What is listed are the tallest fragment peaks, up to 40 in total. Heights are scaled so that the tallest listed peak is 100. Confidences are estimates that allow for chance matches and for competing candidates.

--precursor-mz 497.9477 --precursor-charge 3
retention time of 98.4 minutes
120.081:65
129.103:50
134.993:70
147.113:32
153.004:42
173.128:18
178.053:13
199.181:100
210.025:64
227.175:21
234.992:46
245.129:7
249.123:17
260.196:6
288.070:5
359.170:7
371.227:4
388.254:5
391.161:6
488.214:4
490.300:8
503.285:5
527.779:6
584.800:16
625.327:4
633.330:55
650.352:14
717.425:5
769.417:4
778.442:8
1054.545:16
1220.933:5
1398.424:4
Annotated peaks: 147.113 y1, 260.196 y2, 388.254 y3, 503.285 y4, 650.352 y5, 778.442 y6, 1054.545 y8, 527.779 y8^2, 584.800 y9^2, 633.330 y10^2, 227.175 b2, 129.103 y1-18, 371.227 y3-17, 199.181 a2, 359.170 internal PNF, 391.161 internal NFE, 488.214 internal PNFE, 120.081 imm F
Peptide matches:
* IIPNFEKFDQLK (confidence 0.99)
Precursor error: +5.3 ppm | Cleavages seen: 9 of 11 | From protein: N-acetyltransferase domain-containing protein (CELE_ZK228.4, A5Z2W6) | Position in protein: 242-253 | Neutral mass: 1490.821 Da | Order taken from the database: F5-E6

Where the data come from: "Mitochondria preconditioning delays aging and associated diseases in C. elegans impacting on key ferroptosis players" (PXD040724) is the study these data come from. The sample under study is from Caenorhabditis elegans. Proteolysis: trypsin. For these measurements the instrument was Q Exactive.